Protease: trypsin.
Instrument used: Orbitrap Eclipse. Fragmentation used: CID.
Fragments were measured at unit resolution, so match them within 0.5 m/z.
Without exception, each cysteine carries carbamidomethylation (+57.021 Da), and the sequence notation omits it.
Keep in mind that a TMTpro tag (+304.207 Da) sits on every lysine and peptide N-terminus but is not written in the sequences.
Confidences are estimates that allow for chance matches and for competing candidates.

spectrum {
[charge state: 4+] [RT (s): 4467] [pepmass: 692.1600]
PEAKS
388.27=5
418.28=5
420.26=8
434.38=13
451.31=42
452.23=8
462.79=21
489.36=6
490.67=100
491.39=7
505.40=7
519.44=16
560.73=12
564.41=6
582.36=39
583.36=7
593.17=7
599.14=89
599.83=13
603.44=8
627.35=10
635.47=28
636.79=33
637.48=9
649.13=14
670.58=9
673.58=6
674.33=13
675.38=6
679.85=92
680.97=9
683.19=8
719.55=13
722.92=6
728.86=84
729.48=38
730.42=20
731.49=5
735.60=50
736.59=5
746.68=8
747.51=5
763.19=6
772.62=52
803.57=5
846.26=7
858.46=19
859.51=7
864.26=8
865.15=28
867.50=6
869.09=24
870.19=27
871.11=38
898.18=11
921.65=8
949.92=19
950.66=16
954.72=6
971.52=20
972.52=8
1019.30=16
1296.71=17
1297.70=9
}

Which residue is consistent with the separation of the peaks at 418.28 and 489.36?
A difference of 71.08 is observed; it matches alanine (A), residue mass 71.04.

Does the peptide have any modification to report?
Modifications to report: none.

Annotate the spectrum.
418.28 = b(1)+, 434.38 = b(6)++ or y(1)-NH3+, 451.31 = y(1)+, 452.23 = y(1)+ isotope, 462.79 = b(7)++, 489.36 = b(2)+, 490.67 = b(9)+++, 519.44 = b(8)++, 560.73 = b(11)+++, 564.41 = y(2)-H2O+, 582.36 = y(2)+, 583.36 = y(2)+ isotope, 599.14 = b(12)+++, 636.79 = b(13)+++, 649.13 = y(8)++, 679.85 = b(14)+++ or y(12)+++, 728.86 = b(15)+++, 729.48 = y(3)+, 735.60 = b(9)++, 772.62 = b(16)+++, 858.46 = y(4)+, 859.51 = y(4)+ isotope, 865.15 = y(9)++, 867.50 = b(6)+, 898.18 = b(12)++, 921.65 = y(10)++, 949.92 = y(11)++, 954.72 = b(13)++, 971.52 = y(5)+, 972.52 = y(5)+ isotope, 1019.30 = b(14)++, 1296.71 = y(8)+, 1297.70 = y(8)+ isotope

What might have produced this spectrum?
IAPSGHGLKPLDIEFMK, probability 99%

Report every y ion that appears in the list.
y1, y2, y3, y4, y5, y8, y9, y10 and y11.

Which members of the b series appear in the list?
b1, b2, b6, b7, b8, b9, b11, b12, b13, b14, b15 and b16.